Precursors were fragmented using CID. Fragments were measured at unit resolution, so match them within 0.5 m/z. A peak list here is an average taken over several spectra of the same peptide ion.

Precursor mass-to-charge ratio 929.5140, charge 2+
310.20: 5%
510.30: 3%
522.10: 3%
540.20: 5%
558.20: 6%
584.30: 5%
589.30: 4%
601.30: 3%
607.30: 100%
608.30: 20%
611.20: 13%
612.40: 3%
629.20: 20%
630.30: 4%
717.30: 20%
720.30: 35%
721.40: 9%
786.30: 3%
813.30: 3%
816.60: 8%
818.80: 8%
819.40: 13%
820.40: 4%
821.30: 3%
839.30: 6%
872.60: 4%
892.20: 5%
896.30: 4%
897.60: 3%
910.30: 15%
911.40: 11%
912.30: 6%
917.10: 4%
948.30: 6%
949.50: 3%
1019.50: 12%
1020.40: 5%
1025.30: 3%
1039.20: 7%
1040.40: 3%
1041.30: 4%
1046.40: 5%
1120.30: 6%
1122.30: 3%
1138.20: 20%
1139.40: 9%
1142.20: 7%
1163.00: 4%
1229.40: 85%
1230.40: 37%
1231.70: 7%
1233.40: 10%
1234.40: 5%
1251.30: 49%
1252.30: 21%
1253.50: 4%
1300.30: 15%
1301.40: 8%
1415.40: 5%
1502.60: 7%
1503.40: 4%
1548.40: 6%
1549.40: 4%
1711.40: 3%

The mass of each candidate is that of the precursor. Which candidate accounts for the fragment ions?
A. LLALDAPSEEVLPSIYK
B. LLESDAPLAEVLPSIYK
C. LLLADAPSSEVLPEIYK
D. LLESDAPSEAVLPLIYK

Best fit: B
Looking at matched b and y ions, we get 13 for A, 21 for B, 4 for C and 11 for D.

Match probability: 99%
Marked peaks: 310.20: y2; 607.30: y5; 720.30: y6; 819.40: y7; 948.30: y8; 1019.50: y9; 1229.40: y11; 1300.30: y12; 1502.60: y14; 816.60: y15^2+; 558.20: b5; 629.20: b6; 839.30: b8; 910.30: b9; 1039.20: b10; 1138.20: b11; 1251.30: b12; 589.30: y5-H2O; 540.20: b5-H2O; 611.20: b6-H2O; 892.20: b9-H2O; 1120.30: b11-H2O; 1233.40: b12-H2O; 601.30: a6; 608.30: y5 isotope; 630.30: b6 isotope; 721.40: y6 isotope; 820.40: y7 isotope; 1020.40: y9 isotope; 1230.40: y11 isotope; 1234.40: b12-H2O isotope; 1252.30: b12 isotope; 1301.40: y12 isotope; 1503.40: y14 isotope